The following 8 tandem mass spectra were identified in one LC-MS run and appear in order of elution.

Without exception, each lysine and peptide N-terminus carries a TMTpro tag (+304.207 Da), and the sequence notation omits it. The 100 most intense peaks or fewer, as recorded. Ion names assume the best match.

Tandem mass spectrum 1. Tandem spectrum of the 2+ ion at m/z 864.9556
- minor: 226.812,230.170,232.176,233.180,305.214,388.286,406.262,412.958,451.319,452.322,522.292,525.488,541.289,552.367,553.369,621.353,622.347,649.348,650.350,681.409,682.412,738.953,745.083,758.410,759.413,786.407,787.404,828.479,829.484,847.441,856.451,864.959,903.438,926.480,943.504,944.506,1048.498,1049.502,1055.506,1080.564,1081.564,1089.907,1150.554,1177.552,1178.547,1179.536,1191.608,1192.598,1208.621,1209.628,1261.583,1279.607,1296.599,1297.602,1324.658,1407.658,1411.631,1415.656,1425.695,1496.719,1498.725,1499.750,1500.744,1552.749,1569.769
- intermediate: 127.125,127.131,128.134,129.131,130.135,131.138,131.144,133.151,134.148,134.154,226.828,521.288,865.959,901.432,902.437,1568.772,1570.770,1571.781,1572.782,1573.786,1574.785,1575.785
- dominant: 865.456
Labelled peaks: 131.138: reporter ion, 130.135: reporter ion, 131.144: reporter ion, 129.131: reporter ion, 128.134: reporter ion, 521.288: b2+, 127.131: reporter ion, 133.151: reporter ion, 134.154: reporter ion, 134.148: reporter ion, 127.125: reporter ion, 901.432: b5+, 902.437: b5+ isotope, 829.484: y4+ isotope, 828.479: y4+, 552.367: y2+, 649.348: b3+, 451.319: y1+, 864.959: precursor++, 943.504: y5+, 944.506: y5+ isotope, 522.292: b2+ isotope, 681.409: y3+, 786.407: b4+, 1177.552: b7+, 553.369: y2+ isotope, 787.404: b4+ isotope, 1080.564: y6+, 406.262: b1+, 1049.502: b6+ isotope, 305.214: whole tag, 1048.498: b6+, 758.410: a4+, 650.350: b3+ isotope, 621.353: a3+, 682.412: y3+ isotope, 1208.621: y7+, 759.413: a4+ isotope, 903.438: b5+ 2nd isotope, 452.322: y1+ isotope, 926.480: y5-NH3+
Putative peptide: TDQHDFETK
P(correct): 0.99
PTMs: only the fixed ones | Explained intensity: 52%

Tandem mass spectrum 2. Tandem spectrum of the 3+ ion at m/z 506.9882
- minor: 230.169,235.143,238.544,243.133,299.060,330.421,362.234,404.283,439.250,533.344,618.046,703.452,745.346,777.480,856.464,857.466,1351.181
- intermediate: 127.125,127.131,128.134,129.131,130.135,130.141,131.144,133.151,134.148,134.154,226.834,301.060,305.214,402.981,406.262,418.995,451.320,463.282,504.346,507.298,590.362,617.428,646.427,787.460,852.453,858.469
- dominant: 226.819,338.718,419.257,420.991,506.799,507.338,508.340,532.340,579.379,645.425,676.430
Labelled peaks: 532.340: b2+, 645.425: b3+, 419.257: b1+, 579.379: y3+, 676.430: y4+, 338.718: y4++, 134.148: reporter ion, 133.151: reporter ion, 127.131: reporter ion, 128.134: reporter ion, 131.144: reporter ion, 130.135: reporter ion, 134.154: reporter ion, 129.131: reporter ion, 504.346: a2+, 130.141: reporter ion, 451.320: y1+, 127.125: reporter ion, 617.428: a3+, 646.427: b3+ isotope, 305.214: whole tag, 777.480: y5+, 533.344: b2+ isotope
Putative peptide: NLLPTPAGK
P(correct): 0.99
PTMs: only the fixed ones | Explained intensity: 56%

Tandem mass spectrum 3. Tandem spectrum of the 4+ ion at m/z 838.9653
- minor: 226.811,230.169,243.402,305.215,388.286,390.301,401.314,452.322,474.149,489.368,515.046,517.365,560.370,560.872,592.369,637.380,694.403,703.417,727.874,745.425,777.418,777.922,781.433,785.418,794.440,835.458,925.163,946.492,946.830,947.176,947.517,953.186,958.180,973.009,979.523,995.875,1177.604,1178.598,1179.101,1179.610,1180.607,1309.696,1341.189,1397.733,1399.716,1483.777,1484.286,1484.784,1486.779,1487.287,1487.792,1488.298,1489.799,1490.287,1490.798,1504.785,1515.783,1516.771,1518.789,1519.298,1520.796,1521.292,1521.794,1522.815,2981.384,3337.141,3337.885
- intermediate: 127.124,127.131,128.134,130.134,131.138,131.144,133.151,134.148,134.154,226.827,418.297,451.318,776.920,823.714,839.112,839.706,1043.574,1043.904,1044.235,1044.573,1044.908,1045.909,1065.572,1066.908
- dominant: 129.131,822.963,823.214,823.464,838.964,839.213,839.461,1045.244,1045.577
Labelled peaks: 823.214: precursor-CH4SO++++ isotope, 839.461: precursor++++ 2nd isotope, 838.964: precursor++++, 839.213: precursor++++ isotope, 823.464: precursor-CH4SO++++ 2nd isotope, 822.963: precursor-CH4SO++++, 129.131: reporter ion, 127.131: reporter ion, 131.144: reporter ion, 134.154: reporter ion, 131.138: reporter ion, 130.134: reporter ion, 128.134: reporter ion, 127.124: reporter ion, 134.148: reporter ion, 133.151: reporter ion, 823.714: precursor-CH4SO++++ 3rd isotope, 418.297: b1+, 451.318: y1+, 776.920: y12++, 839.706: precursor++++ 3rd isotope, 592.369: b5++, 781.433: y5+, 305.215: whole tag, 517.365: b2+, 925.163: b20+++, 777.418: y12++ isotope, 694.403: y4+, 452.322: y1+ isotope, 489.368: a2+, 637.380: y3+, 777.922: y12++ 2nd isotope, 390.301: a1+
Putative peptide: LVSM[+15.9949]KPEYLDRPVNTGFSGGEK
P(correct): 0.90
PTMs: oxidation on M4 | Explained intensity: 60%

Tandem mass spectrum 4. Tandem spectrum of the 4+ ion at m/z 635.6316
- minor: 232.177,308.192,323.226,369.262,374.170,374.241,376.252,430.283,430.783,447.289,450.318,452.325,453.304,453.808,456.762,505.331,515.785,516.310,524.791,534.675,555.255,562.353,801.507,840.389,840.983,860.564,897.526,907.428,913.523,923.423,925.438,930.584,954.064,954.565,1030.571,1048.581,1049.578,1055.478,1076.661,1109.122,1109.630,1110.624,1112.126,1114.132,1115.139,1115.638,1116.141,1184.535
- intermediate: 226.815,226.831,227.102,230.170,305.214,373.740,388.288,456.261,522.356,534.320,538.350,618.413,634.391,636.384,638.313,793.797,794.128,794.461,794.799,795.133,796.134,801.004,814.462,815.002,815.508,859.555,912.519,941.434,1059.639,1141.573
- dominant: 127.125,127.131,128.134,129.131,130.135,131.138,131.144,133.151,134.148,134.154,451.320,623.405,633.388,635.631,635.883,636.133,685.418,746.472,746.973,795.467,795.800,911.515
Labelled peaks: 746.472: b5+, 635.883: precursor++++ isotope, 911.515: y5+, 633.388: b4+, 131.144: reporter ion, 129.131: reporter ion, 635.631: precursor++++, 131.138: reporter ion, 128.134: reporter ion, 451.320: y1+, 134.148: reporter ion, 133.151: reporter ion, 127.131: reporter ion, 127.125: reporter ion, 636.133: precursor++++ 2nd isotope, 134.154: reporter ion, 130.135: reporter ion, 685.418: y3+, 912.519: y5+ isotope, 538.350: y2+, 815.002: b10++, 859.555: b6+, 456.261: y5++, 305.214: whole tag, 534.320: b3+, 815.508: b10++ isotope, 814.462: y4+, 634.391: b4+ isotope, 227.102: internal PE, 1059.639: b8+, 636.384: precursor++++ 3rd isotope, 447.289: b2+, 562.353: internal EK, 376.252: b1+, 456.762: y5++ isotope, 840.983: y9++, 897.526: y10++, 515.785: y6-H2O++, 860.564: b6+ isotope, 1048.581: y6+, 524.791: y6++, 516.310: b3-H2O+, 954.565: y11++ isotope, 452.325: y1+ isotope, 1030.571: y6-H2O+, 374.170: internal PEF, 954.064: y11++, 1049.578: y6+ isotope, 913.523: y5+ 2nd isotope
Putative peptide: AASVLLAEKHPEFSK
P(correct): 0.99
PTMs: only the fixed ones | Explained intensity: 65%

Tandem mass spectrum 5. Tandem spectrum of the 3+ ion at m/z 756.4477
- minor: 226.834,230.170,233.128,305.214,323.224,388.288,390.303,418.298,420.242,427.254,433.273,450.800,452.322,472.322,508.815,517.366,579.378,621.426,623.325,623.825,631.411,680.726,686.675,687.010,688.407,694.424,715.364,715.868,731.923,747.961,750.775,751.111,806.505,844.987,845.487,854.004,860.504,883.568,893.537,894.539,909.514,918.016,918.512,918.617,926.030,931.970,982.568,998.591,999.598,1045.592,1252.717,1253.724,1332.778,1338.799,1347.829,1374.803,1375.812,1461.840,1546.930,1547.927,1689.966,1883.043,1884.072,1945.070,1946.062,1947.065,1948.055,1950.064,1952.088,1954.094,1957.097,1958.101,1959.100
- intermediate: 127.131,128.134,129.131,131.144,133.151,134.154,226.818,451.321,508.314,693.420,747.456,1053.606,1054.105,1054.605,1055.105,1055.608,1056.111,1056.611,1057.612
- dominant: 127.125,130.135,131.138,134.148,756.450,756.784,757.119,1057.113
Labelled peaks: 756.784: precursor+++ isotope, 134.148: reporter ion, 756.450: precursor+++, 130.135: reporter ion, 127.125: reporter ion, 131.138: reporter ion, 757.119: precursor+++ 2nd isotope, 129.131: reporter ion, 133.151: reporter ion, 131.144: reporter ion, 127.131: reporter ion, 128.134: reporter ion, 134.154: reporter ion, 508.314: b6++, 451.321: y1+, 693.420: y3+, 418.298: b1+, 508.815: b6++ isotope, 893.537: y5+, 305.214: whole tag, 751.111: precursor-NH3+++ isotope, 579.378: y2+, 1252.717: y8+, 998.591: b6-NH3+, 631.411: b3+, 517.366: b2+, 999.598: b6-NH3+ isotope, 750.775: precursor-NH3+++, 452.322: y1+ isotope, 894.539: y5+ isotope, 845.487: b12++ isotope, 694.424: y3+ isotope, 1253.724: y8+ isotope, 844.987: b12++, 1375.812: b9+ isotope, 390.303: a1+, 1374.803: b9+, 450.800: b5++, 806.505: y4+, 883.568: b5-NH3+, 1461.840: b10+
Putative peptide: LVNLRDPYVSINQK
P(correct): 0.99
PTMs: only the fixed ones | Explained intensity: 61%

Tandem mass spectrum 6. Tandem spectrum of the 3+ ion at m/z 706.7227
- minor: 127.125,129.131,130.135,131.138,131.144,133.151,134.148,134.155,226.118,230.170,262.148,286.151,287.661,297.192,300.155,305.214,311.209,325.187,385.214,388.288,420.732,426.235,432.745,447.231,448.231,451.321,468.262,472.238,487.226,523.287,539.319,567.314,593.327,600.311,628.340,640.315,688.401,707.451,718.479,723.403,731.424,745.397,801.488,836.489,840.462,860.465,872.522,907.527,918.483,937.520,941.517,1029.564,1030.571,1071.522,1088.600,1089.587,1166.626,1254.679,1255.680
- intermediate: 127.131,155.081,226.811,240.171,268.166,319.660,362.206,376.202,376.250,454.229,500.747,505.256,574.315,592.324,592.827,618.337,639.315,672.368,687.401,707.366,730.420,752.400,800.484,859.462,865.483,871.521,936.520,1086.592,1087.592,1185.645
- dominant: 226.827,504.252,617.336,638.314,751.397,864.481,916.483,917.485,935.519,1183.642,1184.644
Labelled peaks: 638.314: b3+, 751.397: b4+, 1183.642: y12+, 916.483: y9+, 1184.644: y12+ isotope, 935.519: b6+, 504.252: y5+, 864.481: b5+, 917.485: y9+ isotope, 617.336: y6+, 752.400: b4+ isotope, 639.315: b3+ isotope, 592.827: y12++ isotope, 730.420: y7+, 592.324: y12++, 454.229: internal PGIGE, 574.315: b3-CH4SO+, 936.520: b6+ isotope, 155.081: internal PG, 865.483: b5+ isotope, 1086.592: y11+, 1087.592: y11+ isotope, 618.337: y6+ isotope, 687.401: b4-CH4SO+, 800.484: b5-CH4SO+, 376.250: b1+, 871.521: b6-CH4SO+, 859.462: y8+, 127.131: reporter ion, 1185.645: y12+ 2nd isotope, 268.166: internal PGI, 505.256: y5+ isotope, 134.148: reporter ion, 130.135: reporter ion, 731.424: y7+ isotope, 1029.564: y10+, 1254.679: y13+, 133.151: reporter ion, 134.155: reporter ion, 1255.680: y13+ isotope, 723.403: a4+, 1030.571: y10+ isotope, 127.125: reporter ion, 523.287: b2+, 860.465: y8+ isotope, 226.118: internal APG, 567.314: internal PGIGEI, 447.231: y4+, 131.138: reporter ion, 872.522: b6-CH4SO+ isotope, 325.187: internal PGIG, 131.144: reporter ion, 129.131: reporter ion, 593.327: y12++ 2nd isotope, 1166.626: y12-NH3+, 487.226: y5-NH3+, 801.488: b5-CH4SO+ isotope, 836.489: a5+, 688.401: b4-CH4SO+ isotope, 300.155: internal IGE, 305.214: whole tag, 918.483: y9+ 2nd isotope, 937.520: b6+ 2nd isotope, 640.315: b3+ 2nd isotope, 600.311: y6-NH3+, 286.151: y2-NH3+, 907.527: a6+, 1088.600: y11+ 2nd isotope, 1089.587: b8+
Putative peptide: AM[+15.9949]DLLAPGIGEIIGGSQR
P(correct): 0.99
PTMs: oxidation on M2 | Explained intensity: 81%

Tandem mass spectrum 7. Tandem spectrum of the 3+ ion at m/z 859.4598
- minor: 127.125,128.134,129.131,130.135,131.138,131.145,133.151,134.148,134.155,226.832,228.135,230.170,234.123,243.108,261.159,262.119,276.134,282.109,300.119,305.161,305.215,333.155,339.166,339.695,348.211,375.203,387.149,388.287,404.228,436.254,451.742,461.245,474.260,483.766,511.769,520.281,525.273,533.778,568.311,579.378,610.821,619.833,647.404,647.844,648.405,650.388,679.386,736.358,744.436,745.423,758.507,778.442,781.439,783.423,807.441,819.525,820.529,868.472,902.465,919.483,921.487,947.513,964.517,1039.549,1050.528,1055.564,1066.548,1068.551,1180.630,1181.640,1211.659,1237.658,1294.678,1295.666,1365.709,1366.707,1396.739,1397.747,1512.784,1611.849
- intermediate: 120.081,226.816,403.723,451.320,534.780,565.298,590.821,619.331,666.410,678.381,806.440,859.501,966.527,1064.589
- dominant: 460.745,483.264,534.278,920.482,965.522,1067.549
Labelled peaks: 965.522: y6+, 920.482: b5+, 1067.549: b6+, 483.264: y6++, 806.440: b4+, 565.298: b2+, 678.381: b3+, 451.320: y1+, 120.081: imm(F), 666.410: y3+, 966.527: y6+ isotope, 1064.589: y7+, 133.151: reporter ion, 1180.630: b7+, 134.148: reporter ion, 781.439: y4+, 868.472: y5+, 129.131: reporter ion, 134.155: reporter ion, 130.135: reporter ion, 921.487: b5+ isotope, 131.145: reporter ion, 947.513: y6-H2O+, 1365.709: b10+, 1068.551: b6+ isotope, 131.138: reporter ion, 127.125: reporter ion, 128.134: reporter ion, 1039.549: a6+, 579.378: y2+, 483.766: y6++ isotope, 1512.784: b11+, 1396.739: y11+, 333.155: internal GGAF, 436.254: b1+, 243.108: internal QN, 1211.659: y8+, 807.441: b4+ isotope, 305.215: whole tag, 234.123: internal NF-CO, 300.119: internal PSD, 1294.678: b9+, 1237.658: b8+, 1181.640: b7+ isotope, 679.386: b3+ isotope, 1050.528: b6-NH3+, 474.260: y6-H2O++, 228.135: internal IGG, 650.388: a3+, 262.119: internal NF, 1366.707: b10+ isotope, 375.203: internal NFI, 1611.849: b12+, 276.134: internal GAF, 387.149: internal PSDS, 282.109: internal PSD-H2O, 1397.747: y11+ isotope, 778.442: a4+, 261.159: internal FI, 902.465: b5-H2O+
Putative peptide: MELQNFIGGAFVPSDSQK
P(correct): 0.99
PTMs: only the fixed ones | Explained intensity: 64%

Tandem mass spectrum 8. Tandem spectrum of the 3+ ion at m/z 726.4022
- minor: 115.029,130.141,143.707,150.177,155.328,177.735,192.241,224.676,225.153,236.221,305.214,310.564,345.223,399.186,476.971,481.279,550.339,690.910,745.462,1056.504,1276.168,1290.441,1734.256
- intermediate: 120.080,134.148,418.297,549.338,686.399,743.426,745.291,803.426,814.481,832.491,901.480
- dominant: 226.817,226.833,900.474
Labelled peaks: 900.474: y8+, 901.480: y8+ isotope, 549.338: b2+, 814.481: b5-H2O+, 120.080: imm(F), 832.491: b5+, 134.148: reporter ion, 418.297: b1+, 803.426: y7+, 745.462: b4+, 130.141: reporter ion, 550.339: b2+ isotope, 345.223: y3+, 305.214: whole tag
Putative peptide: IMPVSFANLPSELEGLR
P(correct): 0.90
PTMs: only the fixed ones | Explained intensity: 42%

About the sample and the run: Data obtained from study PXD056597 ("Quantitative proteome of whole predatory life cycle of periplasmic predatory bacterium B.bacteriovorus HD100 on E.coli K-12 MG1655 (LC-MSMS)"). organism=Bdellovibrio bacteriovorus HD100. Sample conditions: strain: HD100 and K-12 MG1655; material: cell pellet; genotype: wild type; medium: Ca/HEPES buffer. The protease used was trypsin. Acquired on Orbitrap Fusion Lumos.